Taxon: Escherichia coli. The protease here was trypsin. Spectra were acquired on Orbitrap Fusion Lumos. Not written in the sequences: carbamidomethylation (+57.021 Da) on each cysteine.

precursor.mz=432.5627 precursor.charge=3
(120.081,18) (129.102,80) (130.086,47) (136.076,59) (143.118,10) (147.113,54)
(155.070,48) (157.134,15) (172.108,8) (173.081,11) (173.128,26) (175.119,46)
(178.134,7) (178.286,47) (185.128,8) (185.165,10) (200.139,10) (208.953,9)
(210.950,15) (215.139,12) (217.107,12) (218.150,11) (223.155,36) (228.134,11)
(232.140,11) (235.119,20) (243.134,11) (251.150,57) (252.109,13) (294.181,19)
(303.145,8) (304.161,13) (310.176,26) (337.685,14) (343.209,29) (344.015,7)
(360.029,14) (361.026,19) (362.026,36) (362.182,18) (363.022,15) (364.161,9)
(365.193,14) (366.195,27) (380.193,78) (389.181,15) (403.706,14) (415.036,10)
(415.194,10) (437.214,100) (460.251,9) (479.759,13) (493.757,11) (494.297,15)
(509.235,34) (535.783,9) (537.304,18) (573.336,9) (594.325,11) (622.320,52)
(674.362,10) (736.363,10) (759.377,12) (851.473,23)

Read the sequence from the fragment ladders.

Precursor m/z 432.5627 at 3+ works out to 1294.666 Da neutral mass.

y ions read from the C-terminal end; the starting point is water plus a proton (19.018):
y1 147.113: +128.095 = K
y2 310.176: +163.063 = Y
y4 537.304: +227.128 = possibly A + R, or L/I + N, or Q + V
y5 674.362: +137.058 = H
From the last y ion to the intact peptide (MH+): 621.31 = an open gap

From a start of one proton (1.007), the b ions read from the N-terminal end:
b2 251.150: +250.143 = possibly H + L/I
b3 380.193: +129.043 = E
b4 509.235: +129.042 = E
b5 622.320: +113.085 = L/I
b6 759.377: +137.057 = H

What the steps support is (250.143 Da)EELH(227.128 Da)YK; they leave the rest open. L = Leu or Ile.

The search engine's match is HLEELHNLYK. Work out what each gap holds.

250.143: HL, 250.143 by calculation
227.128: NL, 227.127 by calculation
Its calculated mass is 1294.667 Da, and the precursor gives 1294.666.

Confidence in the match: 0.99
Annotated peaks:
mz,ion
129.102,y1-H2O
130.086,y1-NH3
136.076,Y immonium
147.113,y1
200.139,internal NL-CO
215.139,internal LE-CO
223.155,a2
228.134,internal NL
243.134,internal LE
251.150,b2
252.109,internal HN
310.176,y2
337.685,y5²⁺
362.182,b3-H2O
365.193,internal LHN
380.193,b3
437.214,b7²⁺
493.757,b8²⁺
509.235,b4
537.304,y4
594.325,a5
622.320,b5
674.362,y5
759.377,b6